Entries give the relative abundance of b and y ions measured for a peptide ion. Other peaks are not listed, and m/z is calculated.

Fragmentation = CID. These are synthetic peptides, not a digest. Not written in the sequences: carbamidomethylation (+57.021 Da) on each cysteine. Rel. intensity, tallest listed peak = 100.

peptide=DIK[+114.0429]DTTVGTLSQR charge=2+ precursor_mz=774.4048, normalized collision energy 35
303.1775	3	y2
390.2096	19	y3
471.2562	20	b3
472.7378	3	b8++
503.2936	14	y4
586.2831	7	b4
604.3413	11	y5
623.3197	1	b11++
660.3493	46	y11++
661.3628	100	y6
687.3308	4	b5
716.8914	8	y12++
760.4312	20	y7
788.3785	4	b6
861.4789	18	y8
887.4469	26	b7
944.4683	6	b8
962.5266	22	y9
1045.5160	4	b9
1077.5535	39	y10
1158.6001	8	b10
1245.6321	2	b11
1319.6914	2	y11
1373.6907	2	b12

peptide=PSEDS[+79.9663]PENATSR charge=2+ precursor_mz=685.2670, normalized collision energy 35
314.1347	1	b3
363.1987	2	y3
429.1616	7	b4
434.2358	3	y4
548.2787	4	y5
593.2246	2	y10++
636.7406	100	y11++
677.3213	14	y6
774.3741	16	y7
822.2553	1	b7
941.3724	6	y8
1056.3994	1	y9

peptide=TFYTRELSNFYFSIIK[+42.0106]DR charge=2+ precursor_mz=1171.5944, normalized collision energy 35
412.1867	2	b3
460.2514	17	y3
513.2344	6	b4
573.3355	24	y4
615.8295	5	y9++
630.3064	3	b10++
669.3355	23	b5
672.8510	1	y10++
686.4196	15	y5
716.3670	1	y11++
773.4516	55	y6
785.3723	1	b12++
798.3781	18	b6
828.8883	6	b13++
837.4303	1	y13++
885.4303	14	b14++
911.4622	26	b7
915.4809	9	y14++
920.5200	61	y7
941.9724	7	b15++
966.0047	13	y15++
998.4942	7	b8
1027.0251	13	b16++
1047.5364	30	y16++
1083.5834	82	y8
1084.5386	21	b17++
1112.5371	27	b9
1121.0706	16	y17++
1230.6517	54	y9
1259.6055	29	b10
1344.6947	54	y10
1422.6688	34	b11
1431.7267	100	y11
1544.8108	84	y12
1569.7373	37	b12
1656.7693	27	b13
1673.8534	56	y13
1769.8534	29	b14
1882.9374	25	b15

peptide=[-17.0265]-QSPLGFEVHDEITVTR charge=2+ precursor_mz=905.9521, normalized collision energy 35
276.1666	5	y2
296.1241	8	b3
375.2350	6	y3
409.2082	17	b4
466.2296	34	b5
476.2827	18	y4
485.7513	15	y8++
489.7376	1	b9++
535.2855	4	y9++
547.2511	6	b10++
589.3668	15	y5
599.8068	6	y10++
611.7724	7	b11++
613.2980	21	b6
668.3144	4	b12++
673.3409	13	y11++
701.8517	32	y12++
718.4094	30	y6
742.3406	22	b7
758.3937	16	y13++
768.3724	4	b14++
806.9201	54	y14++
818.8963	4	b15++
833.4363	49	y7
841.4091	22	b8
850.4361	6	y15++
970.4952	100	y8
978.4680	15	b9
1069.5636	49	y9
1093.4949	16	b10
1198.6062	50	y10
1222.5375	16	b11
1335.6216	14	b12
1345.6747	6	y11
1402.6962	11	y12
1436.6692	2	b13
1535.7377	4	b14
1636.7853	2	b15

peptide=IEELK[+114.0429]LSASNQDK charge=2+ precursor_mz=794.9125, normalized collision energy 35
243.1339	7	b2
262.1397	3	y2
372.1765	19	b3
390.1983	3	y3
431.7169	1	y8++
485.2606	18	b4
504.2412	15	y4
552.7858	9	y9++
591.2733	45	y5
600.3170	2	b10++
609.3279	17	y10++
662.3104	43	y6
664.3463	24	b11++
673.8492	19	y11++
721.8597	3	b12++
727.3985	43	b5
738.3704	33	y12++
749.3424	98	y7
840.4825	44	b6
862.4265	100	y8
927.5146	20	b7
998.5517	20	b8
1085.5837	10	b9
1104.5643	35	y9
1199.6266	4	b10
1217.6484	10	y10
1327.6852	5	b11
1346.6910	5	y11
1442.7122	6	b12

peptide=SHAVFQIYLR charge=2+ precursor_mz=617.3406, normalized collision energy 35
225.0982	38	b2
288.2030	5	y2
296.1353	38	b3
395.2037	22	b4
451.2664	13	y3
530.2847	1	b9++
542.2722	12	b5
564.3504	12	y4
573.8246	24	y9++
670.3307	7	b6
692.4090	22	y5
783.4148	11	b7
839.4774	82	y6
938.5458	58	y7
946.4781	6	b8
1009.5829	100	y8
1059.5621	6	b9

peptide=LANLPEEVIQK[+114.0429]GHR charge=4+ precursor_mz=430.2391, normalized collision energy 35
156.5926	5	y2++
175.1190	4	y1
185.1284	10	b2
284.8315	5	y6+++
299.1714	25	b3
306.1722	13	y4++
312.1779	4	y2
317.8543	25	y7+++
360.8685	14	y8+++
369.1993	18	y3
370.2015	25	y5++
403.8827	1	y9+++
412.2554	56	b4
436.2336	7	y10+++
473.9283	7	y11+++
476.2778	99	y7++
509.3082	12	b5
511.9426	27	y12+++
535.6216	20	y13+++
540.7991	100	y8++
605.3204	20	y9++
611.3372	22	y4
638.3508	14	b6
653.8467	69	y10++
710.3888	3	y11++
739.3958	2	y5
767.3934	20	b7
866.4618	3	b8

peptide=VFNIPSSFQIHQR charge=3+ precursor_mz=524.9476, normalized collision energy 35
247.1441	12	b2
361.1870	10	b3
474.2711	20	b4
550.2858	100	y9++
606.8278	8	y10++
663.8493	72	y11++
737.3835	10	y12++

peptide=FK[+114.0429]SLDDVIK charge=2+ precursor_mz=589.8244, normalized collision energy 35
260.1969	7	y2
353.1819	1	b5++
359.2653	8	y3
390.2136	30	b2
460.2296	2	b7++
474.2922	16	y4
477.2456	9	b3
516.7717	18	b8++
702.4033	13	y6
705.3566	9	b5
789.4352	100	y7
820.3835	7	b6
919.4520	10	b7
1031.5731	4	y8
1032.5360	14	b8

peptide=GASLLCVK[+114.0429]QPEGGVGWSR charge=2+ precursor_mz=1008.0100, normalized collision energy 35
442.2660	2	b5
448.2303	1	y3
505.2518	13	y4
602.2966	2	b6
604.3202	3	y5
661.3416	5	y6
701.3651	8	b7
718.3631	18	y7
787.3806	10	y13++
843.9227	8	y14++
847.4057	2	y8
900.4647	4	y15++
943.5030	22	b8
944.4584	100	y9
979.4993	2	y17++
1071.5615	29	b9
1072.5171	43	y10
1168.6143	1	b10
1297.6569	8	b11
1314.6549	26	y11
1354.6783	2	b12
1411.6998	1	b13
1413.7234	10	y12
1510.7682	7	b14
1573.7540	11	y13
1686.8380	2	y14
1753.8690	3	b16
1840.9010	2	b17

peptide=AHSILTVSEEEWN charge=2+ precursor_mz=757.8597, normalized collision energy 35
296.1353	2	b3
319.1401	27	y2
409.2194	6	b4
448.1827	7	y3
522.3035	26	b5
534.2720	3	b10++
577.2253	15	y4
598.7933	9	b11++
623.3511	19	b6
691.8329	71	b12++
706.2679	14	y5
722.4196	100	b7
793.2999	87	y6
809.4516	18	b8
892.3683	19	y7
938.4942	24	b9
993.4160	33	y8
1067.5367	33	b10
1106.5000	8	y9
1196.5793	95	b11
1306.6161	1	y11
1382.6587	22	b12

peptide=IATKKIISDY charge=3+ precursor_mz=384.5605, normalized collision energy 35
182.0812	13	y1
185.1284	3	b2
297.1081	1	y2
369.7053	23	y6++
484.2766	23	y8++
485.8002	100	b9++
497.2242	1	y4
519.7951	45	y9++

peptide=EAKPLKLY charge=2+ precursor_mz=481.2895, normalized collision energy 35
182.0812	45	y1
201.0870	6	b2
268.6758	1	y4++
295.1652	56	y2
317.2021	2	y5++
329.1819	4	b3
334.2105	3	b6++
381.2496	99	y6++
390.7525	19	b7++
416.7682	73	y7++
423.2602	9	y3
426.2347	1	b4
536.3442	5	y4
539.3188	5	b5
633.3970	100	y5
667.4138	32	b6
761.4920	10	y6
780.4978	21	b7